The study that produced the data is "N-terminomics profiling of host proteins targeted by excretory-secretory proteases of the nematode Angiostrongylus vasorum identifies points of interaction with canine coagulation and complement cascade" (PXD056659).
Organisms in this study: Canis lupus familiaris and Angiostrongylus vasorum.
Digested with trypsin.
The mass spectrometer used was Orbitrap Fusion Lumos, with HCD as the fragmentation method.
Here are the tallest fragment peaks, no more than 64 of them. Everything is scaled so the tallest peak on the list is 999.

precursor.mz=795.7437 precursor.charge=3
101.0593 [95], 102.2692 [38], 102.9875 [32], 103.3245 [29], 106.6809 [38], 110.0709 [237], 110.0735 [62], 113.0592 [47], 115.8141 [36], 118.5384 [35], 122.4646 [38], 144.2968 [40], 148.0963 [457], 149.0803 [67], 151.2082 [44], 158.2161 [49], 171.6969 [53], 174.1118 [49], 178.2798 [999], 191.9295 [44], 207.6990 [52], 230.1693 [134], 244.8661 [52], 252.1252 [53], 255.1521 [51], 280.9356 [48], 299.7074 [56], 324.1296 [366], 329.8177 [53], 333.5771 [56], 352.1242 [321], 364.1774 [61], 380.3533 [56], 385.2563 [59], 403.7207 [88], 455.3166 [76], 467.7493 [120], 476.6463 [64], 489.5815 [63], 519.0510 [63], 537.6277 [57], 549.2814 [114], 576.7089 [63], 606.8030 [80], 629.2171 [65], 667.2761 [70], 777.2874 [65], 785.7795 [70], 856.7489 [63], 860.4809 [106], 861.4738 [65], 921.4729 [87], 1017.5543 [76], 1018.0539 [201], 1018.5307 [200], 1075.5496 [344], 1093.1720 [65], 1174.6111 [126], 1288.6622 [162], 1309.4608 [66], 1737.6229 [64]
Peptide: [TMT6plex]-GGHPK[Succinyl]QYNVGPSASQYPLR, 0.35
Fragment assignments: 110.0709 [imm H], 230.1693 [intact tag], 385.2563 [y_3], 403.7207 [b_5++], 467.7493 [b_6++], 549.2814 [b_7++], 921.4729 [y_8], 1018.5307 [y_9], 1075.5496 [y_10], 1174.6111 [y_11], 1288.6622 [y_12]